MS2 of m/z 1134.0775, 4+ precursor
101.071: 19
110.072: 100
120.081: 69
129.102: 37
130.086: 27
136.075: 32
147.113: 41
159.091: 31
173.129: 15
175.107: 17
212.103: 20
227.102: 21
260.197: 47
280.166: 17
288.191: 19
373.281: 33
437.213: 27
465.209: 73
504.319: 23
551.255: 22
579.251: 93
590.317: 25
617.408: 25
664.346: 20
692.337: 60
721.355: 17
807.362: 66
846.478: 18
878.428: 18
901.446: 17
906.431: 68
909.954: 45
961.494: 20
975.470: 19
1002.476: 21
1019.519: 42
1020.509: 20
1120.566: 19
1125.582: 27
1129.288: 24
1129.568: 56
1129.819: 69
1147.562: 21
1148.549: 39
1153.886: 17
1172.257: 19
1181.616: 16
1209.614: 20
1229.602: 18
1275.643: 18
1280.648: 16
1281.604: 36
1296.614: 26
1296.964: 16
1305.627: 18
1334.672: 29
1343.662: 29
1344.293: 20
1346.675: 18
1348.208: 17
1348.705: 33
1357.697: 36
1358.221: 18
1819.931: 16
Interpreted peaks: 110.07 H immonium | 120.08 F immonium | 1129.82 p-NH3++++ | 1129.57 p-H2O++++ | 260.20 y2 | 909.95 y16++ | 147.11 y1 | 129.10 y1-H2O | 373.28 y3 | 130.09 y1-NH3 | 437.21 b4 | 617.41 y5 | 504.32 y4 | 551.26 b5 | 664.35 b6 | 961.49 y8 | 1020.51 y18-NH3++ | 101.07 Q immonium | 1120.57 b10 | 878.43 b8 | 846.48 y7 | 1346.68 y12 | 1153.89 b31+++ | 901.45 y16-NH3++ | 1819.93 y32-NH3++ | 1280.65 b23-H2O++
Plausible peptides: {"LGEHNIDVLEGNEQFINAAK[+58.0055]IITHPNFNGNTLDNDIMLIK": "unlikely"}

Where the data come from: The biological material was derived from Drosophila melanogaster. The protein sample was treated with trypsin for digestion. Spectra were acquired by HCD fragmentation; the instrument was Q Exactive.